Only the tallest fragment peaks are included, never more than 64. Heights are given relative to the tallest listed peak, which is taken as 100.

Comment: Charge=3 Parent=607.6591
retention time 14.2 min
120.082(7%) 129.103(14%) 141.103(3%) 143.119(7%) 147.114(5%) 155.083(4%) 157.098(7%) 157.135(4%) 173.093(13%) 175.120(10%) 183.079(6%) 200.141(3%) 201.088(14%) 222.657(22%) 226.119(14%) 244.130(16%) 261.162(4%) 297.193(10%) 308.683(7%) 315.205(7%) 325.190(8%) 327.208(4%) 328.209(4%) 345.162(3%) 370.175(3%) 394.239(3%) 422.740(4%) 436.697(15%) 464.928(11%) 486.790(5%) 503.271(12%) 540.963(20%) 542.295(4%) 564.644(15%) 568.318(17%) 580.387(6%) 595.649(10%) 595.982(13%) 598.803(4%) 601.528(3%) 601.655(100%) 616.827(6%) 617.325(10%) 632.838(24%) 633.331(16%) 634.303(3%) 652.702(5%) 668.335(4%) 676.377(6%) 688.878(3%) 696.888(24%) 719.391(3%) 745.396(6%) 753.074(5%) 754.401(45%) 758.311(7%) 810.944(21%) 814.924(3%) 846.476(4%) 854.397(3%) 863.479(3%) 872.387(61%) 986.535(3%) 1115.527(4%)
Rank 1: EAIDKEYKVEGDLRR 0.99
Calculated mass: 1819.9428 Da; Error: +6.9 ppm; Cleavages seen: 12 of 14; From protein: Small ribosomal subunit protein uS13 (rpsM, A0A8S0Y203); Species: Acididesulfobacillus acetoxydans; Order not fixed by the main ion series: G11-D12, L13-R14
Assigned peaks: a2 (173.093); y1 (175.120); b2-H2O (183.079); b2 (201.088); y3++ (222.657); DK internal (244.130); y5++ (308.683); y7++ (422.740); y8++ (486.790); y12+++ (503.271); y13+++ (540.963); y14+++ (564.644); y9++ (568.318); precursor-H2O+++ (601.655); y10++ (632.838); b6-H2O (668.335); y11++ (696.888); y6 (745.396); y12++ (754.401); y13++ (810.944); b14-H2O++ (814.924)

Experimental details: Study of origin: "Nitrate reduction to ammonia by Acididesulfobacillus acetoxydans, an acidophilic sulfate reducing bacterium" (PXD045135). Source species: Acididesulfobacillus acetoxydans. Conditions of this sample: strain: DSM 29876; material: cells; medium: anoxic basal medium with glycerol and yeast extract; time: mid-exponential phase; treatment: nitrate as electron acceptor (20 mM nitrate). Digestion enzyme: trypsin. Acquisition: HCD on Orbitrap Exploris 480.